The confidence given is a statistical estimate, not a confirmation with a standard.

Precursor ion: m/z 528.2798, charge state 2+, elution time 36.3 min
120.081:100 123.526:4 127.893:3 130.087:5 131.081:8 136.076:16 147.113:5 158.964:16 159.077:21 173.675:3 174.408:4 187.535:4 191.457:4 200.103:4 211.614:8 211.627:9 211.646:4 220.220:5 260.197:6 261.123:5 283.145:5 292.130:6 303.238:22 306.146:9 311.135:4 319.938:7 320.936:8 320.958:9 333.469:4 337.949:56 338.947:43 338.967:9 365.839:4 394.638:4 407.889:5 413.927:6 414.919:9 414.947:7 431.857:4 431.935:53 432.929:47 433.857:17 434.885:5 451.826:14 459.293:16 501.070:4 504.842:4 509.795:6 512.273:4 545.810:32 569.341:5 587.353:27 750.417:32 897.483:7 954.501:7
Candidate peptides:
  TGFYQAQIK (confidence 0.99)
Formula: C49H74N12O14
Error: +0.3 ppm
Bond coverage: 7 of 8
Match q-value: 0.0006
Protein: Large ribosomal subunit protein bL9 (rplI, P42352)
Species: Synechocystis sp.
Peaks accounted for:
ion	m/z
y1	147.113
y2	260.197
y4	459.293
y5	587.353
y6	750.417
y7	897.483
y8	954.501
b2	159.077
b3	306.146
y1-17	130.087
a2	131.081
imm. F	120.081
imm. Y	136.076

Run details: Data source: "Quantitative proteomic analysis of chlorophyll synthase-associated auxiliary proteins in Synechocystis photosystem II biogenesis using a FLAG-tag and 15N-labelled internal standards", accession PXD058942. organism=Synechocystis sp. PCC 6803. The study examines how chlorophyll synthase (ChlG) associates with Ycf39 and the high-light-inducible proteins HliC and HliD during photosystem II biogenesis in Synechocystis. FLAG-tagged ChlG complexes were pulled down from thylakoid membranes and quantified by mass spectrometry against 15N-labelled artificial protein standards. The deposited runs are two replicate pulldowns from the HliC knock-out strain after a shift to high light. Conditions of this sample: strain: FLAG-ChlG/ΔchlG/ΔhliC; genotype: FLAG-tagged ChlG, chlG deletion, hliC knockout; material: thylakoid membranes; treatment: high light (300 µmol photons m-2 s-1); time: 2 h high light; medium: BG11; extract: anti-FLAG pulldown of FLAG-ChlG complexes. The proteins underwent trypsin digestion. Run on Q Exactive HF.